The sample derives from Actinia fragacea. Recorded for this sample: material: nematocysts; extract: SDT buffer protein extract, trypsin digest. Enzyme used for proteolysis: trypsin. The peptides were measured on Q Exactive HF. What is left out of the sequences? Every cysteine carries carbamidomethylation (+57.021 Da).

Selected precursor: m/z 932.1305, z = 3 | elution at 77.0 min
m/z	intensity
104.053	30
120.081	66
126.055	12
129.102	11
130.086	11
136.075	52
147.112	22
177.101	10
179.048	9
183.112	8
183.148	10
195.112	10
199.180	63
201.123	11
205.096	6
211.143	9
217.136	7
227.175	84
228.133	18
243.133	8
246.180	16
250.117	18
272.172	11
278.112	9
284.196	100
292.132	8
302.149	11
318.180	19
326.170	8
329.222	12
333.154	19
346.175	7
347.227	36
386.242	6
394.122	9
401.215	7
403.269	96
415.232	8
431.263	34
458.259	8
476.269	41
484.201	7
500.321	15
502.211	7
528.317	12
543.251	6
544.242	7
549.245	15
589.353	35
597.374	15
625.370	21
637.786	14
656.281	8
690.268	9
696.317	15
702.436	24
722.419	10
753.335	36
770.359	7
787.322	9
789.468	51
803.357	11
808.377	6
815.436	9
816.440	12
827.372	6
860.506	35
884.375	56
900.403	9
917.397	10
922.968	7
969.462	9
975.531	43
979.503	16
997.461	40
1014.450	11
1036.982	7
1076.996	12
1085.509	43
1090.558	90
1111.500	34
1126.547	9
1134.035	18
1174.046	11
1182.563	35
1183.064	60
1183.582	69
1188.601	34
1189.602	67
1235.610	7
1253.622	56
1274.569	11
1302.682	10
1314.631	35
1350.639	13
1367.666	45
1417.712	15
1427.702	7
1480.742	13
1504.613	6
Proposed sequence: LLGFPPPPCFGMLNYDDASLLETVK [99%]
Precursor error: -2.2 ppm; Share of listed intensity explained: 74%; Bond coverage: 21 of 24; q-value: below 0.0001
Assigned peaks:
104.053,imm. M
120.081,imm. F
129.102,y1-H2O
130.086,y1-NH3
136.075,imm. Y
147.112,y1
177.101,int(GF-CO)
183.112,int(SL-H2O)
195.112,int(PP)
199.180,a2
201.123,int(SL)
205.096,int(GF)
227.175,b2
228.133,int(LN)
243.133,int(LE)
246.180,y2
250.117,int(NY-CO)
278.112,int(NY)
284.196,b3
302.149,int(GFP)
318.180,int(LGF)
347.227,y3
394.122,int(YDD)
403.269,a4
415.232,int(LGFP)
431.263,b4
458.259,y4-H2O
476.269,y4
500.321,a5
502.211,int(PPCF)
528.317,b5
549.245,int(PPPPC)
589.353,y5
597.374,a6
625.370,b6
656.281,int(PPPCFG)
690.268,int(PPCFGM)
696.317,int(PPPPCF)
702.436,y6
722.419,b7
789.468,y7
860.506,y8
975.531,y9
979.503,b9
1036.982,y18²⁺
1076.996,y19-NH3²⁺
1085.509,y19²⁺
1090.558,y10
1134.035,y20²⁺
1174.046,y21-NH3²⁺
1182.563,y21²⁺
1183.064,y21²⁺ M+1
1183.582,b11
1235.610,y11-H2O
1253.622,y11
1314.631,b12
1350.639,y12-NH3
1367.666,y12
1480.742,y13
Further peaks fit a co-eluting peptide: QGFIDLPEFPFGLEPR (2+), giving y2 272.172, b3 333.154, y3 401.215, y7 815.436, y10 1188.601